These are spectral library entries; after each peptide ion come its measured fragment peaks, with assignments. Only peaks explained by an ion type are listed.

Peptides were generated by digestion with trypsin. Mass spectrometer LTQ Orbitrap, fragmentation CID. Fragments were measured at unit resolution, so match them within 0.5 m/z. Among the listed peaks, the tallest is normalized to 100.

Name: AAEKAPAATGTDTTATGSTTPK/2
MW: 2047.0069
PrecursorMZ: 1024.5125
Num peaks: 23
443.37 5 a5
453.40 6 b5-H2O
471.34 6 b5
691.35 8 y7
710.59 4 b8
816.16 8 y18-H2O²⁺
825.06 6 y18²⁺
868.51 5 b10
889.22 30 y19²⁺
953.94 12 y20²⁺
964.60 27 y10
965.60 6 y10+i
1084.47 6 b12
1180.51 5 y12
1237.57 40 y13
1329.71 5 a15
1338.60 18 y14
1409.85 10 y15
1559.71 4 y17-H2O
1560.78 5 y17-NH3
1577.92 100 y17
1578.95 20 y17+i
1648.87 11 y18
ID confidence: confident

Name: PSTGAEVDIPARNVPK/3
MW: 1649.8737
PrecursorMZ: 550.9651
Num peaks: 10
244.09 3 y2
448.04 100 y8²⁺
483.90 56 b10²⁺ or y14-H2O³⁺
619.49 17 y11²⁺
683.64 18 y13²⁺
733.94 38 y14²⁺
757.50 24 b8
758.59 6 b8+i
777.63 36 y15²⁺
781.56 5 y7
ID confidence: confident